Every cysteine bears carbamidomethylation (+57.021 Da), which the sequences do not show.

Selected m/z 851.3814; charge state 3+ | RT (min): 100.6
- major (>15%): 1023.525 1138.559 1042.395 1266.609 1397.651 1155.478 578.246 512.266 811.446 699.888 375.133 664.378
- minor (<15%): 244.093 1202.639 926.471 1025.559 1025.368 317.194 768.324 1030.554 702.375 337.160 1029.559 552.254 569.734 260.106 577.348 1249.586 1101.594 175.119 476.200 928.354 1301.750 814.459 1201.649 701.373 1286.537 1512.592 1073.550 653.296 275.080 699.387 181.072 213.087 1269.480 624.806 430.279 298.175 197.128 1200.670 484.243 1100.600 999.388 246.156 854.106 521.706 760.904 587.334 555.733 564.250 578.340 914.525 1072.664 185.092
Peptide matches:
  (carb)-HGVSQTDCNIMQDPDFSFLAAR, 99%
Modifications: carbamylation on the N-terminus
Monoisotopic mass: 2551.1220 Da
Error: +0.1 ppm
Backbone bonds with an ion: 19 of 21
From protein: Chromodomain-helicase-DNA-binding protein 8 (CHD8, Q9HCK8)
Location: 1940-1961
Taxon: Homo sapiens
Measured neutral mass: 2551.122 Da
Order not shown by the fragments: G2-V3, S4-Q5
Matched peaks:
175.12 → y1
246.16 → y2
317.19 → y3
430.28 → y4
577.35 → y5
664.38 → y6
811.45 → y7
926.47 → y8
1023.53 → y9
512.27 → y9 2+
1138.56 → y10
1266.61 → y11
1397.65 → y12
181.07 → b1
337.16 → b3
552.25 → b5
653.30 → b6
768.32 → b7
928.35 → b8
1042.40 → b9
521.71 → b9 2+
1155.48 → b10
578.25 → b10 2+
1286.54 → b11
1249.59 → y11-NH3
624.81 → y11-H2O 2+
1025.37 → b9-NH3
569.73 → b10-NH3 2+
1269.48 → b11-NH3
1512.59 → b13-NH3
185.09 → DP-CO internal
213.09 → DP internal
244.09 → QD internal
260.11 → MQ internal
275.08 → CN internal
375.13 → MQD internal

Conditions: The specimen is from Homo sapiens. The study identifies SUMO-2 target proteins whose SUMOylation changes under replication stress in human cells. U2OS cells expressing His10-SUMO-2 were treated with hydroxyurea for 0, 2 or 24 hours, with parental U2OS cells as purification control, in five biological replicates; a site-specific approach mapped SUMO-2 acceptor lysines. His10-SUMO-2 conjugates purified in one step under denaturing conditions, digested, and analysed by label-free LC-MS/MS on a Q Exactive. Experimental condition: strain: U2OS; treatment: untreated; time: 0 h; extract: His10-SUMO-2 conjugate purification (denaturing). The sample was digested using trypsin. The spectra were recorded with HCD fragmentation.